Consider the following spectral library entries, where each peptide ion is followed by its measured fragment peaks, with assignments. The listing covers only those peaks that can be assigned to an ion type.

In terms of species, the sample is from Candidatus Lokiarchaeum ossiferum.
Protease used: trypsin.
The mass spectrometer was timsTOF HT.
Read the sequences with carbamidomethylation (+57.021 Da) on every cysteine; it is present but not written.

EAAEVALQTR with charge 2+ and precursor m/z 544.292
(201.087 54) (b(2))
(383.155 167) (b(4)-18)
(404.219 156) (y(3))
(482.218 57) (b(5)-18)
(517.309 243) (y(4))
(553.263 60) (b(6)-18)
(571.266 65) (b(6))
(588.345 999) (y(5))
(687.412 546) (y(6))
(816.461 319) (y(7))
(887.492 367) (y(8))
Est. probability: 99%

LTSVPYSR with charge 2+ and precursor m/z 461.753
(187.141 17) (a(2))
(215.138 16) (b(2))
(261.635 18) (y(4)^2)
(262.146 12) (y(2))
(284.158 39) (b(3)-18)
(302.170 14) (b(3))
(345.678 19) (y(6)-18^2)
(348.153 27) (internal PYS)
(383.231 11) (b(4)-18)
(425.215 55) (y(3))
(504.257 24) (y(4)-18)
(505.244 86) (y(4)-17)
(522.267 909) (y(4))
(604.309 15) (y(5)-17)
(621.337 127) (y(5))
(690.353 16) (y(6)-18)
(708.367 999) (y(6))
(791.414 33) (y(7)-18)
(809.416 470) (y(7))
Est. probability: 99%